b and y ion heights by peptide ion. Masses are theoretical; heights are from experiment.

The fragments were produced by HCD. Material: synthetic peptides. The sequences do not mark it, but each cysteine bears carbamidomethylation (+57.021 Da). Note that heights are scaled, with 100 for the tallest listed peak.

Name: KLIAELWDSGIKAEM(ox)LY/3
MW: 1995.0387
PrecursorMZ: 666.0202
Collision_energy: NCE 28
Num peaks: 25
182.081 96 y1
242.186 4 b2
295.165 32 y2
355.270 14 b3
426.307 8 b4
427.760 8 b7(2+)
442.201 4 y3
528.790 5 b9(2+)
555.350 17 b5
557.301 3 b10(2+)
668.434 43 b6
713.409 5 b13(2+)
770.375 10 y6
777.930 37 b14(2+)
851.448 100 b15(2+)
854.513 19 b7
883.459 4 y7
907.990 61 b16(2+)
940.481 7 y8
969.540 18 b8
1027.513 8 y9
1056.572 4 b9
1113.594 7 b10
1142.540 7 y10
1226.678 15 b11

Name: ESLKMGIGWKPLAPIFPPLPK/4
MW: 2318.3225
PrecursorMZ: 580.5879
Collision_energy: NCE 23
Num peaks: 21
217.082 3 b2
244.166 6 y2
276.181 40 y5(2+)
349.715 24 y6(2+)
454.302 13 y4
454.784 38 y8(2+)
471.264 2 b13(3+)
503.615 22 b14(3+)
541.309 4 b15(3+)
551.355 100 y5
589.301 3 b5
590.332 3 b16(3+)
670.873 3 b12(2+)
698.424 63 y6
706.392 75 b13(2+)
754.918 5 b14(2+)
759.407 4 b7
811.460 84 b15(2+)
884.995 12 b16(2+)
908.560 4 y8
1002.508 7 b9

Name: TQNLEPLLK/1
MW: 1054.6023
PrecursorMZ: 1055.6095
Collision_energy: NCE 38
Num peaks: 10
147.113 20 y1
230.114 100 b2
260.197 60 y2
344.156 72 b3
373.281 17 y3
457.241 18 b4
470.334 77 y4
586.283 3 b5
599.376 3 y5
826.503 1 y7

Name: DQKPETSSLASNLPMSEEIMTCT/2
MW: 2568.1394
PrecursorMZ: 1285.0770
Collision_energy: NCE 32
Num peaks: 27
244.093 23 b2
280.096 100 y2
372.188 12 b3
381.144 64 y3
469.241 3 b4
512.184 35 y4
598.283 12 b5
625.268 10 y5
686.341 22 b13(2+)
699.331 8 b6
754.311 4 y6
786.363 8 b7
800.388 10 b15(2+)
873.395 5 b8
883.354 3 y7
908.425 3 b17(2+)
972.946 13 b18(2+)
986.479 15 b9
1029.488 5 b19(2+)
1057.516 18 b10
1095.009 2 b20(2+)
1144.548 9 b11
1145.532 6 b21(2+)
1198.479 33 y10
1258.591 12 b12
1311.563 3 y11
1371.675 35 b13

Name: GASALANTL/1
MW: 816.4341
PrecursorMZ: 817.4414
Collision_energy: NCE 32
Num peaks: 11
129.066 5 b2
216.098 47 b3
233.150 17 y2
287.135 100 b4
347.193 9 y3
400.219 99 b5
418.230 3 y4
471.256 40 b6
531.314 3 y5
585.299 8 b7
686.347 11 b8